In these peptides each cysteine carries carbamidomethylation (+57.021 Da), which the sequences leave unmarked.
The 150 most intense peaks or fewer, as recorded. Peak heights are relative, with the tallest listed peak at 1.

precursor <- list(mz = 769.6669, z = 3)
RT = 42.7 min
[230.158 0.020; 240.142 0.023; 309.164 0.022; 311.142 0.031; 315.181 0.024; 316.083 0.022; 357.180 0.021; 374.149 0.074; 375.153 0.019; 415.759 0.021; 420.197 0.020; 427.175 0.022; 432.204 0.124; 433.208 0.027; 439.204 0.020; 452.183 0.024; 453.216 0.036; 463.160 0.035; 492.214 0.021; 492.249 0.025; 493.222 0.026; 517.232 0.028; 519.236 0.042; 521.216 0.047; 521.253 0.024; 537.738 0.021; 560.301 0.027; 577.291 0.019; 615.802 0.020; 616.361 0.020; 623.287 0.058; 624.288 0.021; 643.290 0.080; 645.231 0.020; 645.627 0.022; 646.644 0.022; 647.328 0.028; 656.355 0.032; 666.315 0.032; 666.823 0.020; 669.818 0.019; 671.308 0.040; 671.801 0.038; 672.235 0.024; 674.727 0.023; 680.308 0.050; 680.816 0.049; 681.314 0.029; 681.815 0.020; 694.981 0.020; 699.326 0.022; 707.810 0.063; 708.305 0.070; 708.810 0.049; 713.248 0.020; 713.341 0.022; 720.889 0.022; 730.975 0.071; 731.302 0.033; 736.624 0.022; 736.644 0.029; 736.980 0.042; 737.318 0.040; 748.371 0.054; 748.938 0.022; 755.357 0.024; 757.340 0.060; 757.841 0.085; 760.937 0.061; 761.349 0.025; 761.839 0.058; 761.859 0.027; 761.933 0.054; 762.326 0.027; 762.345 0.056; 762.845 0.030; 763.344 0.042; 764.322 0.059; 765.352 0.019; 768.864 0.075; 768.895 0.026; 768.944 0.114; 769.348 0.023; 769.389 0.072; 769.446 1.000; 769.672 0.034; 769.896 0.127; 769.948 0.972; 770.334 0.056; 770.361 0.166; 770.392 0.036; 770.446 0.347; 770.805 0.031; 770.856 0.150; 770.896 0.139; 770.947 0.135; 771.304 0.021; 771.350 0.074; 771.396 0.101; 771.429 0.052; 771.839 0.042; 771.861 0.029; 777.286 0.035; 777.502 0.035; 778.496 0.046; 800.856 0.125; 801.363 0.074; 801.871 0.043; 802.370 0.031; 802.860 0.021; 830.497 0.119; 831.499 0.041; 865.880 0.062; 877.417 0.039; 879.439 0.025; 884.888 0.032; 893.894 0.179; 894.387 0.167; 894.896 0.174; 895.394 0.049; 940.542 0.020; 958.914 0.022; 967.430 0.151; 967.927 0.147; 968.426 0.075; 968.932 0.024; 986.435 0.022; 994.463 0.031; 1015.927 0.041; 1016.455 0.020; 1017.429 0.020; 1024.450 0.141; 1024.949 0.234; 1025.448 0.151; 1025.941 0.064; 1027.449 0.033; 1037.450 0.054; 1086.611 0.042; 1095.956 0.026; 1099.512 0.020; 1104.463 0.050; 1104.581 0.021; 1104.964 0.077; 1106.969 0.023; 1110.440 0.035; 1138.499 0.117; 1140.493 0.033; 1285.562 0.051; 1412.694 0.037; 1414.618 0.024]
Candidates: unidentified
Precursor neutral mass: 2305.979 Da

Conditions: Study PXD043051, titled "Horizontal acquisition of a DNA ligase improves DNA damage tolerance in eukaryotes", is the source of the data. The sample analysed here came from Adineta vaga. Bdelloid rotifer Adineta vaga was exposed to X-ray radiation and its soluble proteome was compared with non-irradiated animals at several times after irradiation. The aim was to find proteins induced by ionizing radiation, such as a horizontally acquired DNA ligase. Sample conditions: material: whole animal soluble protein extract. Protease for the digest: trypsin. These spectra were measured on timsTOF Pro.